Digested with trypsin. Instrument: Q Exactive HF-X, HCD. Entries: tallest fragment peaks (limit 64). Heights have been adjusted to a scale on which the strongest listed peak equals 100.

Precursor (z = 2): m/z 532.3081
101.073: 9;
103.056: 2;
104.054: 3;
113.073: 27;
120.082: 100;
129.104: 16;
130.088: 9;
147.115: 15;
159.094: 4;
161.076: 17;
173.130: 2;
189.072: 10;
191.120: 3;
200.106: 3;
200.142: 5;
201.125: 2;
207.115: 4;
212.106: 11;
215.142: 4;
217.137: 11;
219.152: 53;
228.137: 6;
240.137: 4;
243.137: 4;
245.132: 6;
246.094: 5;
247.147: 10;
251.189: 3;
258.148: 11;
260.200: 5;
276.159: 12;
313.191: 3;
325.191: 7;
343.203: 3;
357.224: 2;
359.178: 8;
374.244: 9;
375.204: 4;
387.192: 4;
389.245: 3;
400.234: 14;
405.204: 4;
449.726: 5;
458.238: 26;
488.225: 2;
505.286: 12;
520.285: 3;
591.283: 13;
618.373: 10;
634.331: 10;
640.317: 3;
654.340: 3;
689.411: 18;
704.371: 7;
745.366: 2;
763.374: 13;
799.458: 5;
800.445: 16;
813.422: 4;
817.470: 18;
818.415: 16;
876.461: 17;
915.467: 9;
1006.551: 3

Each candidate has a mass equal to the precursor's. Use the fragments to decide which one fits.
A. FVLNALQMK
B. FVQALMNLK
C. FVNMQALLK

FVQALMNLK, listed as B. Matched b and y ions: 4 for A, 9 for B and 4 for C.

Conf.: 99%
Fragment annotation:
101.073 → imm(Q)
104.054 → imm(M)
120.082 → imm(F)
129.104 → y1-H2O
130.088 → y1-NH3
147.115 → y1
200.106 → int. QA
200.142 → int. VQ-CO
219.152 → a2
228.137 → int. VQ
246.094 → int. MN
247.147 → b2
260.200 → y2
313.191 → int. QAL
374.244 → y3
375.204 → b3
505.286 → y4
618.373 → y5
689.411 → y6
800.445 → y7-NH3
817.470 → y7
Probable second peptide in the scan: FPNIWEEK (2+), giving b2 245.132, y2 276.159, b3 359.178, y3 405.204, y4 591.283, y5 704.371, y6 818.415, y7 915.467